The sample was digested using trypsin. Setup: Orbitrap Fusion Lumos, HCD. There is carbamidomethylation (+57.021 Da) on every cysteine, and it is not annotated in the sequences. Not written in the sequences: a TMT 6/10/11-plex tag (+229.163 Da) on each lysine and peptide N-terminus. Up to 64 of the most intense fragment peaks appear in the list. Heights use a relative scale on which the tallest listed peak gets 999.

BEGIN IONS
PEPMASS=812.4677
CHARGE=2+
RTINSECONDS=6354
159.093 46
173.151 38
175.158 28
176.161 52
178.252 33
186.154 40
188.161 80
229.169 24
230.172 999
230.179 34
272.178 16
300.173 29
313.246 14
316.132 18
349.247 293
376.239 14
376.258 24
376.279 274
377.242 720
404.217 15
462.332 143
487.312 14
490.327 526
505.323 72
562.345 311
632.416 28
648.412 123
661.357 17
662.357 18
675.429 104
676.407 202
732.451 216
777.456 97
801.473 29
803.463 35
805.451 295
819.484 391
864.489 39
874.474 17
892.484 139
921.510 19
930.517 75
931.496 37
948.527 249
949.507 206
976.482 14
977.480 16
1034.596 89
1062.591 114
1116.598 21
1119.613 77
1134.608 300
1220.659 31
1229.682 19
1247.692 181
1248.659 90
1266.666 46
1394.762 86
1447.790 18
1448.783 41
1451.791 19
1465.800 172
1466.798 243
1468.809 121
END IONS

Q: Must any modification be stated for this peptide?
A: No, nothing to report.

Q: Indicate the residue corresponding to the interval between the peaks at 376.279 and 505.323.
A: Taking the difference yields 129.044, in agreement with glutamate (E), residue mass 129.043.

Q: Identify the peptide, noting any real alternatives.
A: FLWESGLGEK
Confidence: 0.99

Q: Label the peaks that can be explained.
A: y1 376.279; y2 505.323; y3 562.345; y4 675.429; y5 732.451; y6 819.484; y7 948.527; y8 1134.608; y9 1247.692; b1 377.242; b2 490.327; b3 676.407; b4 805.451; b5 892.484; b6 949.507; b7 1062.591; b8 1119.613; b9 1248.659; y2-18 487.312; y6-18 801.473; y7-18 930.517; y8-18 1116.598; y9-18 1229.682; b5-18 874.474; b6-18 931.496; a1 349.247; a2 462.332; a3 648.412; a4 777.456; a5 864.489; a6 921.510; a7 1034.596; a9 1220.659; p-18^2 803.463; internal LW-28 272.178; internal LW 300.173; internal WE 316.132; imm W 159.093; intact tag 230.172

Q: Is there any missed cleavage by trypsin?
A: It has none.

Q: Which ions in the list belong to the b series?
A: b1, b2, b3, b4, b5, b6, b7, b8 and b9.

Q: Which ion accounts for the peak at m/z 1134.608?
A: m/z 1134.608 is due to y8, that is, the last 8 residues (WESGLGEK), charge 1+.